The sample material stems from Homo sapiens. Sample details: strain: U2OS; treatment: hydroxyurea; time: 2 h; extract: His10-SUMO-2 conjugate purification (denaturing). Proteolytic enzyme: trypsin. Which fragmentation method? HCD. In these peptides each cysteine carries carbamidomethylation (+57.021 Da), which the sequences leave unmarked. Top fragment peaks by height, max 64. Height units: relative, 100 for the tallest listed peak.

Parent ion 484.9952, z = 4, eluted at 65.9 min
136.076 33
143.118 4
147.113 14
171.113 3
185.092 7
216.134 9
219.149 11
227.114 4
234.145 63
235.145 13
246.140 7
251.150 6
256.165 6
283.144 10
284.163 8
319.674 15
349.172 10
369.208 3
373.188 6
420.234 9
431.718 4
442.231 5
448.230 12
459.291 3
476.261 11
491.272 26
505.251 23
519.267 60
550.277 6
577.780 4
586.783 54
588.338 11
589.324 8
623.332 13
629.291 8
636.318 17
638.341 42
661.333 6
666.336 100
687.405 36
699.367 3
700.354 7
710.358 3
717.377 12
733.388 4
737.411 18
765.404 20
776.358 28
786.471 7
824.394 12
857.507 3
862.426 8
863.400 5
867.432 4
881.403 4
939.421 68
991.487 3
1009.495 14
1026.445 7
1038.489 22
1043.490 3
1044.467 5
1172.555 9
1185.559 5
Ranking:
- SRGFAFVYFERIDDSK: near certain, 99%
Explained intensity: 58%
Backbone bonds with an ion: 10 of 15
Protein match: Transformer-2 protein homolog alpha (TRA2A, Q13595)
Protein positions: 159-174
Taxon: Homo sapiens
Neutral mass: 1935.952 Da
Order not fixed by the main ion series: S1-F4, R11-D13
Explained peaks: y1+ (147.113); y2+ (234.145); y3+ (349.172); y6+ (733.388); y7+ (862.426); y7++ (431.718); y8+ (1009.495); y8++ (505.251); y9+ (1172.555); y9++ (586.783); y10++ (636.318); b4+ (448.230); b5+ (519.267); b6+ (666.336); b7+ (765.404); y2-H2O+ (216.134); y8-H2O+ (991.487); y9-H2O++ (577.780); b2-NH3+ (227.114); a4+ (420.234); a5+ (491.272); a6+ (638.341); a7+ (737.411); imm. Y (136.076)